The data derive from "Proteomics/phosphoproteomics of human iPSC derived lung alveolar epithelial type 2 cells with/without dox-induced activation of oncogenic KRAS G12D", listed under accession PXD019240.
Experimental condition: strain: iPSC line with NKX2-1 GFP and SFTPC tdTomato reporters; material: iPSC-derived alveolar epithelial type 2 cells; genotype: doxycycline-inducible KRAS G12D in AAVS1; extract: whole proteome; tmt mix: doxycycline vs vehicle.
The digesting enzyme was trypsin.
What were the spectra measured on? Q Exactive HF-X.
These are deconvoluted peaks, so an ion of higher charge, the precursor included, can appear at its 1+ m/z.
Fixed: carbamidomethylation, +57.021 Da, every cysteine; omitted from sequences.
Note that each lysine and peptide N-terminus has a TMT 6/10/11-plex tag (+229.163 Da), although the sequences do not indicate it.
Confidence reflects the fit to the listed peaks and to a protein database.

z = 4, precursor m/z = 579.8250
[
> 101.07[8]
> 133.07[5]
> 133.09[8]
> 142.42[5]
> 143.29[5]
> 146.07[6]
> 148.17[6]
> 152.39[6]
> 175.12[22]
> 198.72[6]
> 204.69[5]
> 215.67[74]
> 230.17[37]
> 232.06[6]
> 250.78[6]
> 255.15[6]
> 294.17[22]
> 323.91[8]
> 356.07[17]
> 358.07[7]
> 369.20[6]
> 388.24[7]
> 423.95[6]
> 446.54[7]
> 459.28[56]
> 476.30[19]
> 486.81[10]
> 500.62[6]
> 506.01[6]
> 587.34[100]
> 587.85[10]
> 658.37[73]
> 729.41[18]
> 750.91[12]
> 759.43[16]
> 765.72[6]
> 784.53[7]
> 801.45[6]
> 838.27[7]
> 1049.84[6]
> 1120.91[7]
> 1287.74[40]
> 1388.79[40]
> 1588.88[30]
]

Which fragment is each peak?
175.12 -> y1 | 486.81 -> y7 2+ | 1287.74 -> y10 | 1388.79 -> y11 | 388.24 -> b2 | 459.28 -> b3 | 587.34 -> b4 | 658.37 -> b5 | 729.41 -> b6 | 101.07 -> Q immonium | 230.17 -> cleaved tag

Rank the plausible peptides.
SAAQAAAQTNSNAAGKQLR
Probability correct: 0.99
Lower-ranked matches: none in contention

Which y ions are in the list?
y1, y7, y10 and y11.

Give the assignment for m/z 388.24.
The peak at m/z 388.24 belongs to b2, i.e. the first 2 residues (SA), charge 1+.